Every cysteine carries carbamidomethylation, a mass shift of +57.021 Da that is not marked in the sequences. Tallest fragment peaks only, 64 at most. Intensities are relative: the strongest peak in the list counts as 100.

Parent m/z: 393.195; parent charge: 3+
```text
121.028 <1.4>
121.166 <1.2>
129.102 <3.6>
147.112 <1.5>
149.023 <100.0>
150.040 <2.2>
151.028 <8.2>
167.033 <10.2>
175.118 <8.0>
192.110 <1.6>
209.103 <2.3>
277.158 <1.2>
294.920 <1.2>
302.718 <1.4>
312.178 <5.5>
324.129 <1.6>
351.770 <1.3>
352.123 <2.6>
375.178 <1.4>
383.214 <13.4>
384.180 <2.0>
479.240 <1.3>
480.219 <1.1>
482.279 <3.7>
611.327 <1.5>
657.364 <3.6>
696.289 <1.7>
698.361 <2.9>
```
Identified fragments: 175.118: y1 +R; 312.178: y2 +H; 383.214: y3 +A; 192.110: y3 2+; 482.279: y4 +V; 611.327: y5 +E; 698.361: y6 +S; 352.123: b3 +[Formyl]-DAH; 480.219: b4 +K; 696.289: b6 +SE; 324.129: a3
Rank 1: [Formyl]-DAHKSEVAHR 75%; DAHK[Formyl]SEVAHR 5%
The peaks do not settle the modification site.
Organism: Homo sapiens | Precursor neutral mass: 1176.563 Da

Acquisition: This sample is of Homo sapiens origin. Protein digestion was performed with trypsin. The peptide ions were fragmented by HCD; the mass spectrometer was Q Exactive HF.